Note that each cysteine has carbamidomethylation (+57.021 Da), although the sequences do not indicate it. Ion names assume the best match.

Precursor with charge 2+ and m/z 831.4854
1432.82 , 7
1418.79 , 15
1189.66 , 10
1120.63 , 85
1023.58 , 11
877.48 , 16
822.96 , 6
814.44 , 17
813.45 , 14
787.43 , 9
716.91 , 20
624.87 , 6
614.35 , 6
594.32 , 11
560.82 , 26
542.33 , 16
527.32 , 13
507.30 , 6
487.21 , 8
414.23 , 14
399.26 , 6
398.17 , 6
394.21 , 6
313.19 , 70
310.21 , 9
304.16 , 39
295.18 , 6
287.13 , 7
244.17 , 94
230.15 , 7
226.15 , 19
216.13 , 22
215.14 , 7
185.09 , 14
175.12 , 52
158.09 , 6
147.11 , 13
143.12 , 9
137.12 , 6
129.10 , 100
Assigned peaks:
* 129.10 = y1-H2O
* 147.11 = y1
* 185.09 = int. PS
* 216.13 = int. SK
* 226.15 = y2-H2O
* 230.15 = b2
* 244.17 = y2
* 295.18 = int. PSK-H2O
* 313.19 = int. PSK
* 394.21 = int. PPAQ
* 414.23 = b4
* 507.30 = int. PSKPP
* 527.32 = y5
* 542.33 = b5
* 560.82 = y11++
* 594.32 = int. PPAQLS
* 614.35 = y6
* 624.87 = y12++
* 716.91 = y14++
* 822.96 = p-NH3++
* 1023.58 = y10
* 1120.63 = y11
* 1418.79 = b14
* 1432.82 = y14
Suggested sequence: KTPSKPPAQLSPSVPK
Conf.: firm
Elemental formula: C75H128N20O22 | Calculated monoisotopic mass: 1660.9512 Da | Matched intensity: 73% | Bond coverage: 8 of 15 | Organism: Homo sapiens | Stretches of unproven order: K1-T2, P3-S4, P7-L10, P12-V14

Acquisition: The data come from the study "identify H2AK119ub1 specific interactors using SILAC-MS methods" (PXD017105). In terms of species, the sample is from Homo sapiens. Recorded for this sample: strain: HEK293T; material: nuclear extract pull-down; extract: mononucleosome pull-down, in-gel digest; bait: H2AK119ub1 mononucleosome and unmodified H2A mononucleosome mixed. Peptides were generated by digestion with trypsin. Instrument used: Q Exactive. Fragmentation used: HCD.